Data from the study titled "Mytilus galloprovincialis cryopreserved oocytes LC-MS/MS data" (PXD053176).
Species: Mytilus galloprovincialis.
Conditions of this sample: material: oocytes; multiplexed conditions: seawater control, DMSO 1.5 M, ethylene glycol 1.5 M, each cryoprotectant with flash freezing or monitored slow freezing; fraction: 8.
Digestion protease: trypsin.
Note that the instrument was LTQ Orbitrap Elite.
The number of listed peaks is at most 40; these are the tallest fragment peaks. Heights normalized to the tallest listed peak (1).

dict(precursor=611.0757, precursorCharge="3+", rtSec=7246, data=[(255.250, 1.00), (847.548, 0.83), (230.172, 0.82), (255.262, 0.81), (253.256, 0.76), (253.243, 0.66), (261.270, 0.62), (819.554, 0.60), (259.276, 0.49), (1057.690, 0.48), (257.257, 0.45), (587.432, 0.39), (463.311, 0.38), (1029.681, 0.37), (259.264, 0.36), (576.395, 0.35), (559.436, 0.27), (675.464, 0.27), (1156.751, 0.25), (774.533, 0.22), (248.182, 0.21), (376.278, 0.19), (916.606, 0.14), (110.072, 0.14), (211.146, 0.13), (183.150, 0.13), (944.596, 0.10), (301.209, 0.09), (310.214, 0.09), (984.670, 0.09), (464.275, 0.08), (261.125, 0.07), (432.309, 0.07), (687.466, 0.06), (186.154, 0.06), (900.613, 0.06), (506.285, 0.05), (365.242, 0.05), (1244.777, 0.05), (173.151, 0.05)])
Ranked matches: {"(tmt)-K(tmt)PYPIVVLSK(tmt)": "very strong, 99%"}
Chemical formula: C80[13C]12H154N15[15N]3O19
Calculated monoisotopic mass: 1830.1951 Da
Share of listed intensity explained: 44%
Bond coverage: 8 of 9
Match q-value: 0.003
From protein: Neural cell adhesion molecule (MGAL_10B029499, A0A8B6EE91)
Protein's organism: Mytilus galloprovincialis
Observed mass: 1830.205 Da
Peak labels: 230.172 -> intact tag, 310.214 -> int. PIV, 376.278 -> y1, 463.311 -> y2, 559.436 -> a1, 576.395 -> y3, 587.432 -> b1, 675.464 -> y4, 774.533 -> y5, 819.554 -> a3, 847.548 -> b3, 916.606 -> a4, 944.596 -> b4, 984.670 -> y7, 1057.690 -> b5, 1156.751 -> b6